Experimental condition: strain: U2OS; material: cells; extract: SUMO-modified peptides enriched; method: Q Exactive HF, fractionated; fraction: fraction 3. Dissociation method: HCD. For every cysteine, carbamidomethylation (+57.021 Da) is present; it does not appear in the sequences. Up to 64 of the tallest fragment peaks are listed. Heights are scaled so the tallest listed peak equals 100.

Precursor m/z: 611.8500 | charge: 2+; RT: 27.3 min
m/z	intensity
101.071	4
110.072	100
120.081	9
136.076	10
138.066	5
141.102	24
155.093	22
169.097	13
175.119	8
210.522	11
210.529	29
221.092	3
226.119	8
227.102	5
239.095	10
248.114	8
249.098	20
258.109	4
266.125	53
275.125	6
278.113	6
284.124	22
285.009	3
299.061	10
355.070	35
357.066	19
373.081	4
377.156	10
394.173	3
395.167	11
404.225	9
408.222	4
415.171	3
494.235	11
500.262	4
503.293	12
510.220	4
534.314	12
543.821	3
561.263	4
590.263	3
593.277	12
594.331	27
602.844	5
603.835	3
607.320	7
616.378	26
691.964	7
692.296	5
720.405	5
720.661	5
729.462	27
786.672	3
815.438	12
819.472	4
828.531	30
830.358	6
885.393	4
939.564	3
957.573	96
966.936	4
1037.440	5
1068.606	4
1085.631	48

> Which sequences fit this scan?
HQEVILVQTR - 0.99

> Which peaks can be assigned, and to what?
y1 at 175.119, y3 at 404.225, y4 at 503.293, y5 at 616.378, y6 at 729.462, y7 at 828.531, y8 at 957.573, y9 at 1085.631, b2 at 266.125, b3 at 395.167, b4 at 494.235, b5 at 607.320, b6 at 720.405, b7 at 819.472, y8-H2O at 939.564, y9-NH3 at 1068.606, y9-H2O(2+) at 534.314, b2-H2O at 248.114, b2-NH3 at 249.098, b3-H2O at 377.156, p-H2O(2+) at 602.844, int(QE) at 258.109, immonium Q at 101.071, immonium H at 110.072

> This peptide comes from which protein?
Transcriptional repressor protein YY1 (YY1, P25490), residues 100 to 109.

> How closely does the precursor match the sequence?
The deviation from the calculated m/z of 611.8488 is +2.0 ppm.